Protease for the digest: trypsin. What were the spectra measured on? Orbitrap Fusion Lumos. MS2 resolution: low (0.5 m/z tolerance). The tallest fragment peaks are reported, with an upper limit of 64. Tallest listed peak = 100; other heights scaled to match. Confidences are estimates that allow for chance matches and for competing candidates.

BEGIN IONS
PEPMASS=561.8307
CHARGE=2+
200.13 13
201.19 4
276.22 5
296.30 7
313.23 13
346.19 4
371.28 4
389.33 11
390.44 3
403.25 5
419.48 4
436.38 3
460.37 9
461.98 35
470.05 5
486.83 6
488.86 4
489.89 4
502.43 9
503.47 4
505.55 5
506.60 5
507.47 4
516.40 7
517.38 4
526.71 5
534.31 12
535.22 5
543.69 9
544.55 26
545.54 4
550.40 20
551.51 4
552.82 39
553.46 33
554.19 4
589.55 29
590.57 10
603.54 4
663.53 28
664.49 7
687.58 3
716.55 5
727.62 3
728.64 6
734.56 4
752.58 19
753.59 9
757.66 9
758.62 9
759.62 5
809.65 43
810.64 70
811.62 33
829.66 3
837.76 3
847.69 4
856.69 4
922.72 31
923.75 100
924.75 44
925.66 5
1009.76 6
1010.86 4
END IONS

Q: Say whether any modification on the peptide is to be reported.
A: No, none to report.

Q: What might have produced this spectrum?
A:
#1 LSLGYSILTR (high, 99%)

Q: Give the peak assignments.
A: y7 809.65, precursor-H2O^2 552.82, y8^2 461.98, y8 922.72, y5 589.55, y6 752.58, b5 534.31, y3 389.33, y5 iso1 590.57, y4 502.43, y6 iso1 753.59, b3-H2O 296.30, b5-H2O 516.40, y9 1009.76, y2 276.22, b5 iso1 535.22, y9^2 505.55, b7-H2O 716.55, y9 iso1 1010.86, b8 847.69, b6-H2O 603.54, b8-H2O 829.66, y3 iso1 390.44

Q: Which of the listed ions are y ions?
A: y2, y3, y4, y5, y6, y7, y8 and y9.

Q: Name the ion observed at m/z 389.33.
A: At m/z 389.33 the ion is y3, which denotes the last 3 residues (LTR), charge 1+.